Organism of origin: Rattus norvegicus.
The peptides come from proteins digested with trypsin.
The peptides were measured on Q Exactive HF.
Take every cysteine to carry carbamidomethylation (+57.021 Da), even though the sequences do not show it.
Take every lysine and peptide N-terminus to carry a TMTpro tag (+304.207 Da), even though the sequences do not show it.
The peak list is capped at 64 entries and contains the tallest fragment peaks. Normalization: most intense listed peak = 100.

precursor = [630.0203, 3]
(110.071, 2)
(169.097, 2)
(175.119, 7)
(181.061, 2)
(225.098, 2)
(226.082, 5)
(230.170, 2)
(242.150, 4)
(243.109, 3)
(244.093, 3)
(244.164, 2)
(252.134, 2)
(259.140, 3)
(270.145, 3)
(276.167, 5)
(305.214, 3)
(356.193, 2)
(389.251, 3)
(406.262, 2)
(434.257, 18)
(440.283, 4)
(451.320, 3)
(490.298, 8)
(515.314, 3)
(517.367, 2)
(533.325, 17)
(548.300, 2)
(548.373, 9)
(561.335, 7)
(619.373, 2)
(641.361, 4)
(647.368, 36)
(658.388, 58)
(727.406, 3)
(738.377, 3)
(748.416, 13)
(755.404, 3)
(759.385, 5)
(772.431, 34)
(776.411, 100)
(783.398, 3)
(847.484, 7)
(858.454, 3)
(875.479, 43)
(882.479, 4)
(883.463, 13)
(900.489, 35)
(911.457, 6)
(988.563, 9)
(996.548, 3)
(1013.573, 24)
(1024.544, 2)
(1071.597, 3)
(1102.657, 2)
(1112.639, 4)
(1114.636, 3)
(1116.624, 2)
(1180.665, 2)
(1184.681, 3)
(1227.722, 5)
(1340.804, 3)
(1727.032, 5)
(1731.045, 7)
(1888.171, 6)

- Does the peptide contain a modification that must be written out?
  Modifications to report: none.

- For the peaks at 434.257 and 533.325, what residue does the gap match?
  Subtraction gives 99.068, which matches the residue mass of valine (V) (99.068).

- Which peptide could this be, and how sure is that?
  1) EVNEVIQNPATITR	0.99

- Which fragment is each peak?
  175.119 = y1 +R, 276.167 = y2 +T, 389.251 = y3 +I, 490.298 = y4 +T, 561.335 = y5 +A, 658.388 = y6 +P, 772.431 = y7 +N, 900.489 = y8 +Q, 1013.573 = y9 +I, 1112.639 = y10 +V, 434.257 = b1 +E, 533.325 = b2 +V, 647.368 = b3 +N, 776.411 = b4 +E, 875.479 = b5 +V, 988.563 = b6 +I, 1116.624 = b7 +Q, 259.140 = y2-NH3, 641.361 = y6-NH3, 755.404 = y7-NH3, 882.479 = y8-H2O, 883.463 = y8-NH3, 996.548 = y9-NH3, 515.314 = b2-H2O, 759.385 = b4-NH3, 858.454 = b5-NH3, 406.262 = a1, 619.373 = a3, 748.416 = a4, 847.484 = a5, 169.097 = internal-PA, 226.082 = internal-NE-H2O, 242.150 = internal-IQ, 243.109 = internal-QN, 244.093 = internal-NE, 252.134 = internal-PAT-H2O, 270.145 = internal-PAT, 356.193 = internal-IQN, 305.214 = whole tag

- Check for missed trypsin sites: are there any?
  The peptide contains none.

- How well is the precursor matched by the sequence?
  The theoretical m/z is 630.0202, which gives an error of +0.2 ppm.